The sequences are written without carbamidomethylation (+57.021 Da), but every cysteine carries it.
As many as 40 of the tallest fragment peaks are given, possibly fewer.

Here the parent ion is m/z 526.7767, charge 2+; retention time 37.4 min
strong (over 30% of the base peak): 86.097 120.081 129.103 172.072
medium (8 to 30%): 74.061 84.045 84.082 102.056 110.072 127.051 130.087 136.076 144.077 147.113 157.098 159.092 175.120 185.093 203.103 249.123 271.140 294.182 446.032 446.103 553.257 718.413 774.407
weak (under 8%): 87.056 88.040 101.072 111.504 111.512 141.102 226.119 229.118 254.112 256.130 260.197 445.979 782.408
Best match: NGVVELM[Oxidation]FK
P(correct): 99%
Modified residues: oxidation on M7 | Chemical formula: C47H77N11O14S | Calculated mass: 1051.5372 Da | Error: +1.5 ppm | Share of listed intensity explained: 64% | Cleavages seen: 4 of 8 | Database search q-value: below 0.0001 | Taxon: Homo sapiens | Observed mass: 1051.539 Da
Matched peaks:
ion	m/z
imm(E-H2O)	84.045
imm(K-NH3)	84.082
imm(L/I)	86.097
a_1+	87.056
imm(E)	102.056
imm(F)	120.081
y_1-H2O+	129.103
y_1-NH3+	130.087
a_2+	144.077
y_1+	147.113
internal GV	157.098
b_2+	172.072
internal VE	229.118
b_3-NH3+	254.112
b_3+	271.140
y_2+	294.182
y_6-CH4SO+	718.413
y_6+	782.408

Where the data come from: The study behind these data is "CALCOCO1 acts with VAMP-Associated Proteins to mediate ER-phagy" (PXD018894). Sample source (organism): Homo sapiens. Recorded for this sample: strain: Flp-In T-REx HEK293; material: cell lysate; genotype: stable expression of EGFP-CALCOCO1; treatment: bait: EGFP-CALCOCO1; extract: GFP immunoprecipitate. Enzyme: trypsin. Run on Q Exactive, fragmented with HCD.